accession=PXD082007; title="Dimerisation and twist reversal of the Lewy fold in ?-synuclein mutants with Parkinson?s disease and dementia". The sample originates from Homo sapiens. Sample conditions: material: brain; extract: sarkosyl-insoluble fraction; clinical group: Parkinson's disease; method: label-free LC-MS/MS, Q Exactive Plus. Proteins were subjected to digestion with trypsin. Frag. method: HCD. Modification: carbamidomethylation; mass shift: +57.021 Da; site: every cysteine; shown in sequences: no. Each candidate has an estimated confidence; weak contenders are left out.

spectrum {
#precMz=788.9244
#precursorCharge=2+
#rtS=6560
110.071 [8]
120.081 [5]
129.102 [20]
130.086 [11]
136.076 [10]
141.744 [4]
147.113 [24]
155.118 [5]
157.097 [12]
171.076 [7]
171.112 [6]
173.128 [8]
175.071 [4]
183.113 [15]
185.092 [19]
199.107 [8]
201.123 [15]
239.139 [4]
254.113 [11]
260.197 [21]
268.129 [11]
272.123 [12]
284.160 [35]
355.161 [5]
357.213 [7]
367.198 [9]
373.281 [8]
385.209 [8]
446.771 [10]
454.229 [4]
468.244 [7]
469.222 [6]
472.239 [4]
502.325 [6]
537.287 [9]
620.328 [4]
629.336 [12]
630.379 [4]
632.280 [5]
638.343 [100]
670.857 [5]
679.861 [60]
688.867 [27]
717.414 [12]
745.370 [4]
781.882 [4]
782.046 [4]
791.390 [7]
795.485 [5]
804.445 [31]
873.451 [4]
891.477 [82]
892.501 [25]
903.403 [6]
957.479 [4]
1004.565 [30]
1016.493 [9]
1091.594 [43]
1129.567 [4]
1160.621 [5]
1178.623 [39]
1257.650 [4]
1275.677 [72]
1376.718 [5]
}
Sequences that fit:
#1 LSTPSSLSSSQEILK: very strong
PTMs: none | Mass error: -0.8 ppm | Taxon: Homo sapiens | Measured neutral mass: 1575.834 Da | Order not fixed by the main ion series: L1-S2
Labelled peaks: 129.102 (y1-H2O), 130.086 (y1-NH3), 147.113 (y1), 157.097 (internal-PS-CO), 171.112 (internal-TP-CO), 173.128 (a2), 175.071 (internal-SS), 183.113 (b2-H2O), 185.092 (internal-PS), 199.107 (internal-TP), 201.123 (b2), 254.113 (internal-PSS-H2O), 260.197 (y2), 272.123 (internal-PSS), 284.160 (b3-H2O), 373.281 (y3), 385.209 (internal-PSSL), 468.244 (b5-H2O), 472.239 (internal-PSSLS), 502.325 (y4), 629.336 (y12-H2O++), 630.379 (y5), 638.343 (y12++), 679.861 (y13-H2O++), 688.867 (y13++), 717.414 (y6), 804.445 (y7), 891.477 (y8), 1004.565 (y9), 1091.594 (y10), 1160.621 (y11-H2O), 1178.623 (y11), 1275.677 (y12), 1376.718 (y13)